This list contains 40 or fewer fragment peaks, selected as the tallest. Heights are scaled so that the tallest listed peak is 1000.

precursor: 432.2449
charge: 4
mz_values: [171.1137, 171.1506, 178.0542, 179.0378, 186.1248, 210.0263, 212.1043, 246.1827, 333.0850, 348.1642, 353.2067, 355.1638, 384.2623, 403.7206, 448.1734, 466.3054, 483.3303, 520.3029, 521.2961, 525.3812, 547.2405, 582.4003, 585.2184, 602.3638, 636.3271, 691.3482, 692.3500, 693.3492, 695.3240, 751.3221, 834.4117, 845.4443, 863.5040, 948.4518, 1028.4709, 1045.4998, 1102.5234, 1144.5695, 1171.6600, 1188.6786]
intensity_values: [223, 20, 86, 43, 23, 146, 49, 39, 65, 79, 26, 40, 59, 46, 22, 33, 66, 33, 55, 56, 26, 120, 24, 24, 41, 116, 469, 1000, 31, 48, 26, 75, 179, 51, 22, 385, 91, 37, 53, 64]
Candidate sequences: {"(cam)-KVVVVVPNEEDWKK": "80%", "K(cam)VVVVVPNEEDWKK": "10%"}
These differ only in where the modification sits.
Assigned peaks, assuming the first: b1 (186.1248) | b3 (384.2623) | b4-NH3 (466.3054) | b4 (483.3303) | b5 (582.4003) | internal-PNEED (585.2184) | y6 (834.4117) | y7 (948.4518) | y8-NH3 (1028.4709) | y8 (1045.4998) | y9 (1144.5695)

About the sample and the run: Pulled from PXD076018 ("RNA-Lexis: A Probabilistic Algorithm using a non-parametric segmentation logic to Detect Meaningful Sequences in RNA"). Organism(s): Homo sapiens. Protease used: trypsin. Note that the instrument was Orbitrap Exploris 480. The peak lists were processed by MaxQuant, which moves fragments of known charge to their 1+ m/z.